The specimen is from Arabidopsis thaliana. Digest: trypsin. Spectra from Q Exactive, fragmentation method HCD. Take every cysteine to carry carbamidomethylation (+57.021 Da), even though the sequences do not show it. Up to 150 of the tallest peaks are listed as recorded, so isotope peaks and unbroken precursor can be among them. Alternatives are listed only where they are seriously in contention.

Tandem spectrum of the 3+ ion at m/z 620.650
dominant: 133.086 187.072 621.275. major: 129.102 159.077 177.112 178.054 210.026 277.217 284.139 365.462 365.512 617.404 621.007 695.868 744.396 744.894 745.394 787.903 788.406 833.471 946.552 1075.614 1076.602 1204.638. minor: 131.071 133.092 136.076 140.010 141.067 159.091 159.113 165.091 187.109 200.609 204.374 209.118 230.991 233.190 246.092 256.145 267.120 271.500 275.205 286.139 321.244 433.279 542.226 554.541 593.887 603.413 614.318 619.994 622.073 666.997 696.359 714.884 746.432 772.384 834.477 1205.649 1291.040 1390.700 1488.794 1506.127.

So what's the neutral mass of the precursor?
By the relation M = (m/z − 1.00728) × 3, M is 1858.928 Da.

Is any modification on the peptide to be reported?
No reportable modification.

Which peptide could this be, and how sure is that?
GEVSPWEELSEALSAKK, probability 99%

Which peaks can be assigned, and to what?
129.102 y1-H2O; 159.077 a2; 159.091 imm. W; 187.072 b2; 275.205 y2; 286.139 b3; 433.279 y4; 542.226 internal PWEE; 617.404 y6; 695.868 y12++; 744.396 y13++; 744.894 y13++ isotope; 745.394 y13++ 2nd isotope; 746.432 y7; 787.903 y14++; 788.406 y14++ isotope; 833.471 y8; 834.477 y8 isotope; 946.552 y9; 1075.614 y10; 1204.638 y11; 1205.649 y11 isotope; 1390.700 y12

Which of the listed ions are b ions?
b2 and b3.

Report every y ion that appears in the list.
y2, y4, y6, y7, y8, y9, y10, y11, y12, y13 and y14.